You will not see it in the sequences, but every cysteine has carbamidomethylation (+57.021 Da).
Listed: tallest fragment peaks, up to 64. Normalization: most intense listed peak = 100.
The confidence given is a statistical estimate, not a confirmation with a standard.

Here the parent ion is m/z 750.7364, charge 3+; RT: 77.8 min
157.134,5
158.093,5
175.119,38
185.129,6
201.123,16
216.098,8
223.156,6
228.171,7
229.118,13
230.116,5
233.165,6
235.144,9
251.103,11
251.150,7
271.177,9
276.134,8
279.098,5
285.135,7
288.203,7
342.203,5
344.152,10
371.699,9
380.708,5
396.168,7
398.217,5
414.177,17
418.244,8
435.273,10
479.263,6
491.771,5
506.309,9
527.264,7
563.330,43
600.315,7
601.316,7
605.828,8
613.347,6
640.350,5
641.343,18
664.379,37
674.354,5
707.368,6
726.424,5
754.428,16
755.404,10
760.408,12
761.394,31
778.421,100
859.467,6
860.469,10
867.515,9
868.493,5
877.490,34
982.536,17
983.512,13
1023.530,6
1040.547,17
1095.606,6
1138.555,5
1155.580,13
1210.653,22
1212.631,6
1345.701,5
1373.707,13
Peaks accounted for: y1 = 175.119, y2 = 288.203, y3 = 435.273, y4 = 506.309, y5 = 563.330, y6 = 664.379, y7 = 778.421, y8 = 877.490, y9 = 1040.547, y10 = 1155.580, b2 = 228.171, b5 = 641.343, b6 = 754.428, b7 = 867.515, b8 = 982.536, b8++ = 491.771, b10 = 1210.653, b10++ = 605.828, b11 = 1373.707, y1-NH3 = 158.093, y2-NH3 = 271.177, y3-NH3 = 418.244, y7-H2O = 760.408, y7-NH3 = 761.394, y7-H2O++ = 380.708, y8-NH3 = 860.469, y9-NH3 = 1023.530, y10-NH3 = 1138.555, a5 = 613.347, int(LD-CO) = 201.123, int(NT) = 216.098, int(HI-CO) = 223.156, int(LD) = 229.118, int(TGA) = 230.116, int(DY-CO) = 251.103, int(HI) = 251.150, int(GAF) = 276.134, int(DY) = 279.098, int(FH) = 285.135, int(ILD) = 342.203, int(EFH-H2O) = 396.168, int(FHI) = 398.217, int(EFH) = 414.177, int(HILD) = 479.263, int(EFHI) = 527.264
Candidates: {"VKEFHILDIDYVNTGAFIR": "very strong, 99%"}
PTMs: none; Formula: C105H160N26O29; Calculated mass: 2249.1845 Da; Error: +1.3 ppm; Matched intensity: 83%; Bond coverage: 15 of 18; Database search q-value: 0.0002; Measured neutral mass: 2249.187 Da

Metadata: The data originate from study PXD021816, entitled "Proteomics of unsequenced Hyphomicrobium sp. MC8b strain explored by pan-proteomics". Derived from Hyphomicrobium sp. MC8b. Enzymatic digestion was performed using trypsin. Spectra were acquired on Q Exactive HF.